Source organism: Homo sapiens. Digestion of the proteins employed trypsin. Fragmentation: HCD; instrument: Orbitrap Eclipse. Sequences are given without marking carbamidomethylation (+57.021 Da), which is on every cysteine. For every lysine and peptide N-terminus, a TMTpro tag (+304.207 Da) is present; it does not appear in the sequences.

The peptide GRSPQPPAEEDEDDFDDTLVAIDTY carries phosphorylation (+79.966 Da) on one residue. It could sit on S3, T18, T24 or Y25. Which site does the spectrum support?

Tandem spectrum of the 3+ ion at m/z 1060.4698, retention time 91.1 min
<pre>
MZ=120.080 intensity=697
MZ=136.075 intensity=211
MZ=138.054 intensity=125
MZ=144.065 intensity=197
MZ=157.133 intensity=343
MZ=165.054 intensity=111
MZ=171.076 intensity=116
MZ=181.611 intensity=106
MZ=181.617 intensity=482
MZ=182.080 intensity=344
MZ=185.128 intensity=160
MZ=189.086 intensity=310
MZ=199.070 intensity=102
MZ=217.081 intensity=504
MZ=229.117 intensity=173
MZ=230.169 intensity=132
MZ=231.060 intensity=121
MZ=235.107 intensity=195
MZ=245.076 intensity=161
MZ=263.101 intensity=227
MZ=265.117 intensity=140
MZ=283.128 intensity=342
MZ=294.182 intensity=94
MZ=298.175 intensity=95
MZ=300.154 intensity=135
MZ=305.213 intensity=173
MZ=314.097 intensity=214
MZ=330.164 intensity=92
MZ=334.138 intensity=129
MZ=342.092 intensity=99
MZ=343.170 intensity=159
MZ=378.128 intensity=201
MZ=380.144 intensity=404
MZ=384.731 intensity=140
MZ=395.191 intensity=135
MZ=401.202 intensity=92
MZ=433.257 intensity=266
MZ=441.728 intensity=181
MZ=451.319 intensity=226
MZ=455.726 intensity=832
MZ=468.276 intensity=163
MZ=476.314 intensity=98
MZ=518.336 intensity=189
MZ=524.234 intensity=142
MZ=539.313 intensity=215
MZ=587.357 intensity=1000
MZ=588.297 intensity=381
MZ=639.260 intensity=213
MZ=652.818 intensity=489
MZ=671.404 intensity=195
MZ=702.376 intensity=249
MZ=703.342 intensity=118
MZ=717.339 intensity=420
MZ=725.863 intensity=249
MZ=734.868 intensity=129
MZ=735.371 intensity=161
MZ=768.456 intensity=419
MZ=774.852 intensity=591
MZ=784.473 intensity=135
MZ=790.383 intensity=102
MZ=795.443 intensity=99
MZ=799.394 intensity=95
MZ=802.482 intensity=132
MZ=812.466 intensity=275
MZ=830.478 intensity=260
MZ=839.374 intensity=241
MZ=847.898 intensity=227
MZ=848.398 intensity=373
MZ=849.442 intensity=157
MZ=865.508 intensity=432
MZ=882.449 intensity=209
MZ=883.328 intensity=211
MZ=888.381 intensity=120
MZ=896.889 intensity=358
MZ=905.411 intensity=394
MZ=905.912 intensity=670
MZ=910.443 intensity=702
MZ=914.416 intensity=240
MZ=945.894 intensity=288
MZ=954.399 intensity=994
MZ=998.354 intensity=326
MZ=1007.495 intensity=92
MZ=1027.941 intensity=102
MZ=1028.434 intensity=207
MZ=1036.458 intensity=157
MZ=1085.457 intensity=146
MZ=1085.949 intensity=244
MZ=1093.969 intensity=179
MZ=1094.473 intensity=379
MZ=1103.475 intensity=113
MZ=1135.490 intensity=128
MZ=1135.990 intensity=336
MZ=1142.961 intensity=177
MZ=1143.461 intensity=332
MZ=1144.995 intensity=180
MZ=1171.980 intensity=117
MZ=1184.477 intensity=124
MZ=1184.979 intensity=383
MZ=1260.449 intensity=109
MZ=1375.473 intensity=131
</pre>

With the modification on S3 there is a fit to b5^2 at 455.726, b5 at 910.443 and b14^2 at 954.399; with it on T18 there is not. The observation of b5^2 at 455.726, b5 at 910.443 and b14^2 at 954.399 is consistent with S3 and inconsistent with T24. b5^2 at 455.726, b5 at 910.443 and b14^2 at 954.399 can be explained by S3 but not by Y25. The modification sits at S3, so the peptide is GRS[Phospho]PQPPAEEDEDDFDDTLVAIDTY.

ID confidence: 0.99
Explained peaks: [(587.357, "b3-H3PO4"), (954.399, "b14^2"), (455.726, "b5^2"), (910.443, "b5"), (120.080, "imm. F"), (905.912, "b14-H3PO4^2 M+1"), (774.852, "b11^2"), (217.081, "int. DT"), (652.818, "b9^2"), (717.339, "b10^2"), (380.144, "y3-H2O"), (905.411, "b14-H3PO4^2"), (1184.979, "b18-NH3^2"), (588.297, "b8^2"), (1094.473, "b17-H3PO4^2 M+1"), (848.398, "b13-H3PO4^2 M+1"), (896.889, "b13^2"), (182.080, "y1"), (157.133, "int. AI-CO"), (283.128, "y2"), (1143.461, "b17^2 M+1"), (189.086, "int. DT-CO"), (945.894, "b14-NH3^2"), (812.466, "b5-H3PO4"), (725.863, "b11-H3PO4^2"), (1085.949, "b16^2 M+1"), (839.374, "b12^2"), (263.101, "int. DF"), (847.898, "b13-H3PO4^2"), (539.313, "b8-H3PO4^2"), (639.260, "int. PPAEED"), (136.075, "imm. Y"), (882.449, "a5"), (1028.434, "b15^2 M+1"), (378.128, "int. DDF"), (235.107, "int. DF-CO"), (518.336, "b2"), (1093.969, "b17-H3PO4^2"), (1142.961, "b17^2"), (305.213, "cleaved tag"), (229.117, "int. ID"), (245.076, "int. ED"), (185.128, "int. AI"), (343.170, "b3^2"), (1036.458, "b16-H3PO4^2"), (1085.457, "b16^2"), (524.234, "int. PPAEE"), (265.117, "y2-H2O"), (395.191, "int. PPAE"), (300.154, "int. AID"), (1184.477, "b18-H2O^2"), (231.060, "int. DD"), (888.381, "b13-NH3^2"), (199.070, "int. DT-H2O"), (790.383, "b12-H3PO4^2"), (1027.941, "b15^2"), (294.182, "b3-H3PO4^2"), (1007.495, "b6"), (330.164, "int. DTL"), (401.202, "int. AIDT")]